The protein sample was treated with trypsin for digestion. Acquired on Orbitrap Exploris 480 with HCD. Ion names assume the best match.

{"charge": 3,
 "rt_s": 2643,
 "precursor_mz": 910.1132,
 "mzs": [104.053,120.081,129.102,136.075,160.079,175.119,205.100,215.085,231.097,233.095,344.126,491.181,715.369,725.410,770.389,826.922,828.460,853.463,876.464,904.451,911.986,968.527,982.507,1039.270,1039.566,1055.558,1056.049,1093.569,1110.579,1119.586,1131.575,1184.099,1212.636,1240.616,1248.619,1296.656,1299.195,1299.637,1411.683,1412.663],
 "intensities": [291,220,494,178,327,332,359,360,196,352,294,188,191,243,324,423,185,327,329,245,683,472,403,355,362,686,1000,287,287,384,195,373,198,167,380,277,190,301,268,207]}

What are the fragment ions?
175.119 is y1 +R, 725.410 is y5, 853.463 is y6 +Q, 982.507 is y7 +E, 1110.579 is y8 +Q, 1296.656 is y9 +W, 1411.683 is y10 +D, 770.389 is y11++ +K, 826.922 is y12++ +L, 876.464 is y13++ +V, 911.986 is y14++ +A, 968.527 is y15++ +L, 1055.558 is y16++ +C[Propionamide], 1119.586 is y17++ +Q, 1184.099 is y18++ +E, 1248.619 is y19++ +E, 233.095 is b2 +MT, 491.181 is b4 +EE, 215.085 is b2-H2O, 344.126 is b3-H2O, 1299.637 is b11-H2O, 205.100 is a2, 231.097 is int TE, 104.053 is imm M, 120.081 is imm F

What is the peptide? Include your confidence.
MTEEQC[Propionamide]LAVLKDWQEQFFQKR 0.90